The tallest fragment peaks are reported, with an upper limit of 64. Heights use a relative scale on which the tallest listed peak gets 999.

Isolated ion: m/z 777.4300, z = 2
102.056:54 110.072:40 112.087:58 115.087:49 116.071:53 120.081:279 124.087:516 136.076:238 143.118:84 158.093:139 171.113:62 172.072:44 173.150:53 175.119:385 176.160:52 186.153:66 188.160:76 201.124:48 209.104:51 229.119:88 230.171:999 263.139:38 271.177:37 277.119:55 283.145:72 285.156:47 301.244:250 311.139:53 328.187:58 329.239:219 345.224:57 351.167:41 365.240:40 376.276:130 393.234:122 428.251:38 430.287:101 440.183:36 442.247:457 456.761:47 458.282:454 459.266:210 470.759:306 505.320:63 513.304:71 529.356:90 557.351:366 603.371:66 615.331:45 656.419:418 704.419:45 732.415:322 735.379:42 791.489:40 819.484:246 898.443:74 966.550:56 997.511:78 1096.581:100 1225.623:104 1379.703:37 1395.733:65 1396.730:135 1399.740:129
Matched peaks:
mz,ion
175.119,y1
345.224,y3
459.266,y4
735.379,y6
898.443,y7
997.511,y8
1096.581,y9
1225.623,y10
329.239,b1
458.282,b2
557.351,b3
656.419,b4
819.484,b5
966.550,b6
158.093,y1-NH3
271.177,y2-NH3
301.244,a1
430.287,a2
529.356,a3
791.489,a5
143.118,internal GL-CO
171.113,internal GL
172.072,internal NG
201.124,internal EV-CO
229.119,internal EV
263.139,internal VY
277.119,internal FE
283.145,internal YF-CO
285.156,internal NGL
311.139,internal YF
328.187,internal EVV
440.183,internal YFE
102.056,E immonium
112.087,R-NH3 immonium
120.081,F immonium
136.076,Y immonium
230.171,whole tag
Match: [TMT6plex]-VEVVYFENGLR, 99%
Mass error: +0.1 ppm
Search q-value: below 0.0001
Order not shown by the fragments: G9-L10

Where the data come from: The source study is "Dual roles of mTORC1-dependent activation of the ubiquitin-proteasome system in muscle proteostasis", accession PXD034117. The origin of the sample is Mus musculus. Sample conditions: material: skeletal muscle. Proteolytic enzyme: trypsin. Mass spectrometer: Q Exactive HF.